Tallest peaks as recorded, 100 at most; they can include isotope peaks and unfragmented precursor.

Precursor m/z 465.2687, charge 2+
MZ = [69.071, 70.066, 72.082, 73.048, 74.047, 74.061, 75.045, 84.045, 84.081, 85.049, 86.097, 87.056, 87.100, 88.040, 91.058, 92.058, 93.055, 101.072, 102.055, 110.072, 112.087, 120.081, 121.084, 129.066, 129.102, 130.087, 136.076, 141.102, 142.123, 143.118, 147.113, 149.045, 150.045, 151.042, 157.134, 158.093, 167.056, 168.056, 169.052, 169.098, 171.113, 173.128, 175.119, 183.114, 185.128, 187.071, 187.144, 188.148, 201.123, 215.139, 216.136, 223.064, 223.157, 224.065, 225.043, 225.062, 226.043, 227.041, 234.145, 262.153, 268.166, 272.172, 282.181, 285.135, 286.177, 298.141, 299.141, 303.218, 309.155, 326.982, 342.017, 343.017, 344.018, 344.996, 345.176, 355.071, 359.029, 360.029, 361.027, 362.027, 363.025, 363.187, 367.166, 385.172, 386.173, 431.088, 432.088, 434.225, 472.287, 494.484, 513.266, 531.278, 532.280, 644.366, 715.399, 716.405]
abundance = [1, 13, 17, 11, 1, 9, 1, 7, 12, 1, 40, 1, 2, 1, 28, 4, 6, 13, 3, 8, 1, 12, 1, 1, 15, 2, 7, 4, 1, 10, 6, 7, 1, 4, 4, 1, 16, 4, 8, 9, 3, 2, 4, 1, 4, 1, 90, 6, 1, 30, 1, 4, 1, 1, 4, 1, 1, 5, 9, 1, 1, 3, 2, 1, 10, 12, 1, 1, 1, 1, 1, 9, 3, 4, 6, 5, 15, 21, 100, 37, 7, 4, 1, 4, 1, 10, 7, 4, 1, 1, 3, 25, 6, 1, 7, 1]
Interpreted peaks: 187.144 a2, 86.097 imm. L/I, 215.139 b2, 531.278 y5, 129.102 y1-H2O, 70.066 imm. P, 84.081 imm. K-NH3, 298.141 internal PAE, 286.177 b3, 234.145 y2, 74.061 a1, 84.045 imm. E-H2O, 715.399 y7, 345.176 y3-H2O, 188.148 a2+i, 532.280 y5+i, 147.113 y1, 363.187 y3, 434.225 y4, 385.172 internal PAES, 102.055 imm. E, 513.266 y5-H2O, 282.181 internal ALP, 87.100 imm. L/I+i, 130.087 y1-NH3, 644.366 y6, 268.166 b3-H2O, 216.136 y2-H2O, 716.405 y7+i, 299.141 internal PAE+i, 386.173 internal PAES+i, 85.049 imm. E-H2O+i
Peptide call: TLALPAESK (99%)
Mods: none; Calculated mass: 928.5229 Da; Mass error: -0.1 ppm; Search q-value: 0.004; Source protein: Target of Nesh-SH3 (ABI3BP, Q7Z7G0); Position in protein: 308-316; Protein's organism: Homo sapiens; Precursor neutral mass: 928.523 Da; Termini: one end was not made by the enzyme; Order taken from the database: T1-L2

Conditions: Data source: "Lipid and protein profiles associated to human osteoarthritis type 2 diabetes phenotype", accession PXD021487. This sample is of Homo sapiens origin. Human articular cartilage from osteoarthritis patients with or without type 2 diabetes was profiled to find protein (and lipid) differences linked to the metabolic osteoarthritis/diabetes phenotype. The proteomic part uses label-free shotgun LC-MS/MS of cartilage digests. Cartilage proteins digested with trypsin; peptides trapped and separated on a PepMap C18 nano column (180 min acetonitrile gradient), Q Exactive positive mode DDA top-10; label-free quantification in Proteome Discoverer 2.2. The sample: material: cartilage; clinical group: osteoarthritis. Enzymatic digestion was performed using trypsin. Mass spectrometer Q Exactive, fragmentation HCD.